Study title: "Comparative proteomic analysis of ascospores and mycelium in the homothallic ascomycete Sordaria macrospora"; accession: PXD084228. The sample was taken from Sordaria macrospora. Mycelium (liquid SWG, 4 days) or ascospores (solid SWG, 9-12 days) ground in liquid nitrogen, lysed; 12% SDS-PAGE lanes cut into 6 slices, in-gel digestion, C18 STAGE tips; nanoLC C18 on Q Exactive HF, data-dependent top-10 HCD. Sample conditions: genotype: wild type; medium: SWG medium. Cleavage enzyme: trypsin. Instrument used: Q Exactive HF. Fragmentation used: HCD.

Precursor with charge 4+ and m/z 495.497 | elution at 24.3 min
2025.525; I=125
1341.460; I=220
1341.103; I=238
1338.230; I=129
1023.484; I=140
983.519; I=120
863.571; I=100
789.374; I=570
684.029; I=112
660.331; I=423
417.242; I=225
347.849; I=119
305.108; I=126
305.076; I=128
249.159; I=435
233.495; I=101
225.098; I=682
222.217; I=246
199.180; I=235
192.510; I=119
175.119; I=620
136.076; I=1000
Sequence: ILYSHLDNPHEQDIER (90%)
Bonds covered: 5 of 15; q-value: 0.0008; Protein: Aconitate hydratase, mitochondrial (SMACR_03518, A0A8S9A201); Location: 73-88; Organism: Sordaria macrospora; Neutral mass: 1977.959 Da
Matched peaks:
mz,ion
136.076,immonium Y
225.098,SH internal
175.119,y1
789.374,y6
660.331,y5
199.180,a2
417.242,y3
1023.484,y8